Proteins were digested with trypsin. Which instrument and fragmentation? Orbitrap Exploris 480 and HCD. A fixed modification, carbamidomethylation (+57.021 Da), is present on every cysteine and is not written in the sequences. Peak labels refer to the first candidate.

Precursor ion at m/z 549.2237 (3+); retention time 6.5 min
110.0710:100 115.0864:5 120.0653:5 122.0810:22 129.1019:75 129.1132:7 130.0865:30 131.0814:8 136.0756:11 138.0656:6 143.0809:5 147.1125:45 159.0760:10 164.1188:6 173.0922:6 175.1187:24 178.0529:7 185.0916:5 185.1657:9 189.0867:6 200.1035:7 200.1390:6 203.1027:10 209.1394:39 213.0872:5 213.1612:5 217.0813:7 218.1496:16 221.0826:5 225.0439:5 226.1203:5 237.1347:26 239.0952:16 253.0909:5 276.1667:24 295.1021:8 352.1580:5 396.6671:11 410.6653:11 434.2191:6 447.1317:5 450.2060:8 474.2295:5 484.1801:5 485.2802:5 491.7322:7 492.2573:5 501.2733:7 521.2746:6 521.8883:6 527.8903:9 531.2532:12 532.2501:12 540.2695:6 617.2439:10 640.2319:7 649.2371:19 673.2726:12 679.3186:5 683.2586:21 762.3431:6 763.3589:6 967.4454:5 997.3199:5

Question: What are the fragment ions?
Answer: y1 +K = 147.1125; y2 +A = 218.1496; y6 = 679.3186; b2 +HV = 237.1347; b3 +D = 352.1580; b6 +SED = 683.2586; b7(2+) +H = 410.6653; b8(2+) +M[Oxidation] = 484.1801; b11(2+) +ESN = 649.2371; y1-18 = 129.1019; y1-17 = 130.0865; y2-18 = 200.1390; y5-18 = 532.2501; y7-64 = 762.3431; b11-18(2+) = 640.2319; a2 = 209.1394; p-64(3+) = 527.8903; internal SE-28 = 189.0867; internal SE = 217.0813; internal DH = 253.0909; internal DSED = 447.1317; immonium H = 110.0710

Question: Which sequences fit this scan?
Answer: HVDSEDHM[Oxidation]ESNMAK
Match confidence: confident, 99%
Next best: nothing close

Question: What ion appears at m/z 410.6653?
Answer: m/z 410.6653 is due to b7(2+), that is, the first 7 residues (HVDSEDH), charge 2+.

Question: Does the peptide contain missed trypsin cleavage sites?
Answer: Missed sites: 0.

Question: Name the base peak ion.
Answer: m/z 110.0710 = immonium H; the immonium ion of histidine.